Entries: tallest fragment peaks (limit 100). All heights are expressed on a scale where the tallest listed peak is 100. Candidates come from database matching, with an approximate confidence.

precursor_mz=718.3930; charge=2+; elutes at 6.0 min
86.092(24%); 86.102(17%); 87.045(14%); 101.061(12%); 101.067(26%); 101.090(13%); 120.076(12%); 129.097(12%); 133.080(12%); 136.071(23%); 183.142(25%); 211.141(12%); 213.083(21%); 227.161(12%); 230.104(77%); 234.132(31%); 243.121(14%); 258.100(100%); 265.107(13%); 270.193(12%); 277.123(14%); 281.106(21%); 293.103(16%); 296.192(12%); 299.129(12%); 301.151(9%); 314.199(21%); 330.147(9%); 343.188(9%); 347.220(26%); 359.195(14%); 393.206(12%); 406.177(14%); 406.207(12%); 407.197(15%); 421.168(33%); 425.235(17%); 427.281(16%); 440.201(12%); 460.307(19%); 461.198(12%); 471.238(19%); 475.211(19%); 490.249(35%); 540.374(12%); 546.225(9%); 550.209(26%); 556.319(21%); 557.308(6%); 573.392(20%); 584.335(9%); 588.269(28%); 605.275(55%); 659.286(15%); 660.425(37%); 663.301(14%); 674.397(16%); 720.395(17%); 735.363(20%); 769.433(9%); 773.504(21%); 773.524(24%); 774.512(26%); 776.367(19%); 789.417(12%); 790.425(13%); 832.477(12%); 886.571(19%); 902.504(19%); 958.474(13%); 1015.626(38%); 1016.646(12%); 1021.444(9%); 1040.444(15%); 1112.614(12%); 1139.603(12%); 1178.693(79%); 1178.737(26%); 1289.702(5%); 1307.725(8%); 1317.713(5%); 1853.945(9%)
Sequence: [Carbamidomethyl]-AEYEILSLLISK
Confidence: likely, 80%
Not ruled out: AE[Carbamidomethyl]YEILSLLISK - unlikely, 5%
Source protein: Transcriptional regulatory protein ArsR (arsR, O24973)
Taxon: Helicobacter pylori
Fragment annotation (top candidate):
m/z 347.22: y3
m/z 421.17: b3
m/z 460.31: y4
m/z 550.21: b4
m/z 573.39: y5
m/z 660.43: y6
m/z 663.30: b5
m/z 773.50: y7
m/z 776.37: b6
m/z 958.47: b8-H2O
m/z 1015.63: y9
m/z 1178.69: y10
m/z 1289.70: b11
m/z 1307.73: y11

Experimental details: Experimental condition: organism: Helicobacter pylori. Digestion of the proteins employed trypsin.